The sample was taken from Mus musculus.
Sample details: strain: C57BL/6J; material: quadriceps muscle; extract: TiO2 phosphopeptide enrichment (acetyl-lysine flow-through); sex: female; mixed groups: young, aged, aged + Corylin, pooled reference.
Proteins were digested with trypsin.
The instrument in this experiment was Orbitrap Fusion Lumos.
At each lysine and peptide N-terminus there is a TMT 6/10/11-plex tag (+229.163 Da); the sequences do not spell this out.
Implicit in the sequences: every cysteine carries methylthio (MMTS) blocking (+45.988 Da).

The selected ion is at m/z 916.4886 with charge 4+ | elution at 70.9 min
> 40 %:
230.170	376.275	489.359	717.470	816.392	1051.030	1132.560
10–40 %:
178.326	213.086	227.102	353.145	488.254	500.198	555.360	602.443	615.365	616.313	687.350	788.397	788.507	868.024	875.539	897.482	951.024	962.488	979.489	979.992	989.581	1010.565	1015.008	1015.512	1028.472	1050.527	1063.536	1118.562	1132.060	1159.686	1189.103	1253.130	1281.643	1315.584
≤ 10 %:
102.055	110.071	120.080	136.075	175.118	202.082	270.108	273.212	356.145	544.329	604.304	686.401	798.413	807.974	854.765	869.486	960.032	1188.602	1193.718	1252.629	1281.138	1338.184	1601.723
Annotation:
376.28 → y1 +K
489.36 → y2 +L
602.44 → y3 +L
717.47 → y4 +D
788.51 → y5 +A
875.54 → y6 +S
989.58 → y7 +N
1159.69 → y9 +GL
488.25 → b2 +EE
616.31 → b3 +Q
687.35 → b4 +A
816.39 → b5 +E
1028.47 → b7 +PD
1315.58 → b10 +GTE
979.49 → b14^2
1015.01 → b15^2 +A
1050.53 → b16^2 +A
1132.06 → b17^2 +Y
1188.60 → b18^2 +L
1252.63 → b19^2 +Q
1281.14 → b20^2 +G
788.40 → a5
202.08 → NS internal
213.09 → PD internal
227.10 → EP internal
270.11 → PDG internal
500.20 → PDGTE internal
544.33 → ADK internal
615.37 → ADKA internal
102.06 → imm. E
136.08 → imm. Y
230.17 → intact tag
979.99 → b14^2 iso1
1015.51 → b15^2 iso1
1051.03 → b16^2 iso1
1132.56 → b17^2 iso1
1253.13 → b19^2 iso1
Suggested sequence: EEQAEPDGTEVADKAAYLQGLNSADLLK, 0.99
Monoisotopic mass: 3661.9295 Da
Mass error: -1.2 ppm
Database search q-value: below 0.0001
Precursor neutral mass: 3661.925 Da
Order not fixed by the main ion series: E1-E2, P6-D7, G8-E10, V11-K14